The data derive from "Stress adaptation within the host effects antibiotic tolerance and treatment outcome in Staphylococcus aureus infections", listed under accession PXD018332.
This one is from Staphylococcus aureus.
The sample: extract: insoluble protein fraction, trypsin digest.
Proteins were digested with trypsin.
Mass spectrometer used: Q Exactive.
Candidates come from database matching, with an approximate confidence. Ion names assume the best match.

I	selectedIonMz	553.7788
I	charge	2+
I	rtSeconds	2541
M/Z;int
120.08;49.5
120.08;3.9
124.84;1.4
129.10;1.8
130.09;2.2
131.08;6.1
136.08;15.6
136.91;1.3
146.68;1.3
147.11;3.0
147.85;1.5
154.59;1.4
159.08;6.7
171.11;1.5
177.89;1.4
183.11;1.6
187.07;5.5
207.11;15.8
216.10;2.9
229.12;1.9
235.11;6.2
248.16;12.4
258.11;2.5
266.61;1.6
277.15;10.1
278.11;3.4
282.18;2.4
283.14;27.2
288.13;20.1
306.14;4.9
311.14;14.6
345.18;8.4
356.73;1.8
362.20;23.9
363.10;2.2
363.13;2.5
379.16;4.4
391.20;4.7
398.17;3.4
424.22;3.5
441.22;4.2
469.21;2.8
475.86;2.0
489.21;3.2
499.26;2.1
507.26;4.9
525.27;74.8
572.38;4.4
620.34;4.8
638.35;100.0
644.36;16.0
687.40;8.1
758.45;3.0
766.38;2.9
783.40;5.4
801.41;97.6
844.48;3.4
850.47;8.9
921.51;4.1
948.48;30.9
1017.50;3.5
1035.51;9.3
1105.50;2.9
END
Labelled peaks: 147.11 -> y1; 248.16 -> y2; 362.20 -> y3; 525.27 -> y4; 638.35 -> y5; 801.41 -> y6; 948.48 -> y7; 1035.51 -> y8; 159.08 -> b2; 306.14 -> b3; 469.21 -> b4; 129.10 -> y1-H2O; 130.09 -> y1-NH3; 345.18 -> y3-NH3; 507.26 -> y4-H2O; 620.34 -> y5-H2O; 783.40 -> y6-H2O; 1017.50 -> y8-H2O; 288.13 -> b3-H2O; 131.08 -> a2; 441.22 -> a4; 207.11 -> int(SF-CO); 216.10 -> int(NT); 235.11 -> int(SF); 277.15 -> int(YI); 278.11 -> int(YN); 283.14 -> int(FY-CO); 311.14 -> int(FY); 379.16 -> int(YNT); 391.20 -> int(IYN); 398.17 -> int(SFY); 424.22 -> int(FYI); 120.08 -> immonium F; 136.08 -> immonium Y
Ranked matches:
#1 ASFYIYNTK: 99%
Monoisotopic mass: 1105.5444 Da | Precursor error: -1.2 ppm | Intensity explained: 86% | Cleavages seen: 8 of 8 | Taxon: Staphylococcus aureus | Neutral mass: 1105.543 Da | Residues whose order the peaks leave open: none
Another precursor seems to contribute: DAAYDIIQAK, charge 2, m/z 554.29; its peaks: 187.07 -> b2; 258.11 -> b3; 572.38 -> y5; 687.40 -> y6; 850.47 -> y7; 921.51 -> y8